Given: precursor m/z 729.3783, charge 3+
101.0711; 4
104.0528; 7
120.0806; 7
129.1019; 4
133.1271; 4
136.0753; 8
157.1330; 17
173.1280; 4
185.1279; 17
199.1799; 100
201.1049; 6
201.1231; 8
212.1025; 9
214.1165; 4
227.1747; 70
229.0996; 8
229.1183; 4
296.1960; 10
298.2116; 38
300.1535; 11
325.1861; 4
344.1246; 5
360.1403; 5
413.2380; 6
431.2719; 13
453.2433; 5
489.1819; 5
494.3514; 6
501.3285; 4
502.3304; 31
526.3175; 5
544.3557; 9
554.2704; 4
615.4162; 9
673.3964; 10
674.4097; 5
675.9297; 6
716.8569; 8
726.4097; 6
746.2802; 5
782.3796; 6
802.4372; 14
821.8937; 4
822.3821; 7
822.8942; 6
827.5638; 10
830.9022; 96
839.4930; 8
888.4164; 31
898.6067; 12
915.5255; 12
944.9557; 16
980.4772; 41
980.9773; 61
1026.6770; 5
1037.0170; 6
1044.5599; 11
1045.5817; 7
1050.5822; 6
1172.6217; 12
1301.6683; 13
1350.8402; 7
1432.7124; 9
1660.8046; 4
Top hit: LLALDPMMEQEIEEIRQK
Reliability: 99%
Competing matches: none found
Mods: none
Elemental formula: C94H160N24O31S2
Theoretical neutral mass: 2185.1123 Da
Precursor mass error: +0.4 ppm
Explained intensity: 79%
Cleavages seen: 15 of 17
Source protein: Serine/threonine-protein kinase 4 (STK4, Q13043)
Location: 448-465
Fragment annotation: [(101.07, "Imm-Q"), (104.05, "Imm-M"), (129.10, "y1-H2O"), (157.13, "LA-CO internal"), (185.13, "LA internal"), (199.18, "a2"), (201.10, "PM-CO internal"), (201.12, "LD-CO internal"), (227.17, "b2"), (229.10, "PM internal"), (229.12, "LD internal"), (298.21, "b3"), (300.15, "ALD internal"), (344.12, "DPM internal"), (360.14, "PMM internal"), (413.24, "LALD internal"), (431.27, "y3"), (489.18, "PMME internal"), (526.32, "b5"), (544.36, "y4"), (673.40, "y5"), (716.86, "y11(2+)"), (746.28, "PMMEQE internal"), (782.38, "y12(2+)"), (802.44, "y6"), (821.89, "y13-H2O(2+)"), (822.38, "y13-NH3(2+)"), (830.90, "y13(2+)"), (888.42, "y14(2+)"), (915.53, "y7"), (944.96, "y15(2+)"), (980.48, "y16(2+)"), (980.98, "y16(2+) iso1"), (1037.02, "y17(2+)"), (1044.56, "y8"), (1172.62, "y9"), (1301.67, "y10"), (1432.71, "y11"), (1660.80, "y13")]

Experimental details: The sample comes from Homo sapiens. Digestion of the proteins employed trypsin. Note that fragmentation was by HCD.